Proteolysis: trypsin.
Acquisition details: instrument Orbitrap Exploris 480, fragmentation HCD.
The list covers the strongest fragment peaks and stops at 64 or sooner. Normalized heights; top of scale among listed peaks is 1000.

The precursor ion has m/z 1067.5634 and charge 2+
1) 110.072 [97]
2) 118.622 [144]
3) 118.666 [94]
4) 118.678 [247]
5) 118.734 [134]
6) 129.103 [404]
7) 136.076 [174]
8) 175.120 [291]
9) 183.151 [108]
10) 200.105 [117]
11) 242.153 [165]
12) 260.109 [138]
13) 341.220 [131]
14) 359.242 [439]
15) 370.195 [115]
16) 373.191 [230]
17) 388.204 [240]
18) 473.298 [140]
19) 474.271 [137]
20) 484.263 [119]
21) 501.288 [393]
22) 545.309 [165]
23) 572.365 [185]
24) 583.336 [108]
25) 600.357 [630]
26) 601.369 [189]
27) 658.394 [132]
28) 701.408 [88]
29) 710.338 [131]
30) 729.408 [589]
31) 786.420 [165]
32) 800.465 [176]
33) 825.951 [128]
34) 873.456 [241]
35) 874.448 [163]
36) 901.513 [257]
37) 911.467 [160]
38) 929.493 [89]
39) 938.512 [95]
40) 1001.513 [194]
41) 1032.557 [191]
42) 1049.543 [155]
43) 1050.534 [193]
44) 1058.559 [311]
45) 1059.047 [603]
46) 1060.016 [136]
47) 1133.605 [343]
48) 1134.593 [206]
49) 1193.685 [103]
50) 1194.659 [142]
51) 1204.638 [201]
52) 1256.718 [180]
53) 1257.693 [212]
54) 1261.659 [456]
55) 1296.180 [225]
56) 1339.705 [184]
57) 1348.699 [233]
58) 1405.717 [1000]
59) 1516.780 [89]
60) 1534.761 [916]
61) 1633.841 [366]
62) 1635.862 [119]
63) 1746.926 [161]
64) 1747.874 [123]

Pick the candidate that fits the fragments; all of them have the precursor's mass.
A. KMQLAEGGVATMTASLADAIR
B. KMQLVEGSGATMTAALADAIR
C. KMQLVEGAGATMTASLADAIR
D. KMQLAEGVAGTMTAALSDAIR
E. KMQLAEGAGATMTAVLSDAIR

KMQLVEGSGATMTAALADAIR, listed as B. In terms of matched b and y ions, the counts are 9 for A, 23 for B, 15 for C, 7 for D and 7 for E.

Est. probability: 0.99
Fragment ions:
1405.72  y15
1534.76  y16
600.36  b5
1059.05  precursor-NH3^2+
729.41  b6
1261.66  y13
359.24  y3
501.29  b4
1633.84  y17
1133.61  y11
1058.56  precursor-H2O^2+
175.12  y1
901.51  y9
873.46  b8
388.20  b3
1348.70  y14
373.19  int MQL
1204.64  y12
1001.51  b10
1032.56  y10
572.37  a5
800.47  y8
545.31  y5
786.42  b7
242.15  int QL
1746.93  y18
260.11  int MQ
474.27  y4
658.39  y6
341.22  int QLV
484.26  b4-NH3
370.20  b3-H2O
583.34  b5-NH3
701.41  a6